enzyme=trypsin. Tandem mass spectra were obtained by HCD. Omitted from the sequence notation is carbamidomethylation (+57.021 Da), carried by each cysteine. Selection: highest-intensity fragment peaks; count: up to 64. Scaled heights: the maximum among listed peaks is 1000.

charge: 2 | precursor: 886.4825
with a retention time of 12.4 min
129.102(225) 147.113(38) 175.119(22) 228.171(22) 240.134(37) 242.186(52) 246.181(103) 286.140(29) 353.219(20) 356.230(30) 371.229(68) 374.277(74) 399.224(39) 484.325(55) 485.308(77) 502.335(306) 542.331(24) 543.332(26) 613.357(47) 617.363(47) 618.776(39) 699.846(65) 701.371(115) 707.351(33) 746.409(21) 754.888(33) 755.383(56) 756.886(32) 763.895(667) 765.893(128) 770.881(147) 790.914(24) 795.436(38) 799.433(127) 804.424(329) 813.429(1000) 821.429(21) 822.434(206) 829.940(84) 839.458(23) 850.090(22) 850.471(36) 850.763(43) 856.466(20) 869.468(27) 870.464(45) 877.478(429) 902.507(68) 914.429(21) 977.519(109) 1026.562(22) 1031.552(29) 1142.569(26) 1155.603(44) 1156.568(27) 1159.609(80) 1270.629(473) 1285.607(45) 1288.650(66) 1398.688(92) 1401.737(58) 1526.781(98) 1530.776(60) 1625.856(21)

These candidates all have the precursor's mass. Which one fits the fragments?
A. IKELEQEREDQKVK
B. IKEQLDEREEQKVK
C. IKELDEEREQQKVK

The peptide is IKELEQEREDQKVK (A). Looking at matched b and y ions, we get 28 for A, 18 for B and 20 for C.

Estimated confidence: 0.99
Labelled peaks:
y1-H2O+ 129.10
y1+ 147.11
y2-H2O+ 228.17
b2+ 242.19
y2+ 246.18
b3-H2O+ 353.22
internal-QKV 356.23
b3+ 371.23
y3+ 374.28
y4-H2O+ 484.33
y4-NH3+ 485.31
y4+ 502.34
b5+ 613.36
y5+ 617.36
b11++ 699.85
y11++ 701.37
y6+ 746.41
b12-H2O++ 754.89
b12-NH3++ 755.38
y12-H2O++ 756.89
b12++ 763.90
y12++ 765.89
b13-H2O++ 804.42
b13++ 813.43
y13-NH3++ 821.43
y13++ 829.94
b7+ 870.46
prec-H2O++ 877.48
y7+ 902.51
b8+ 1026.56
y8+ 1031.55
b9+ 1155.60
y9+ 1159.61
b10+ 1270.63
y10+ 1288.65
b11+ 1398.69
y11+ 1401.74
b12+ 1526.78
y12+ 1530.78
b13+ 1625.86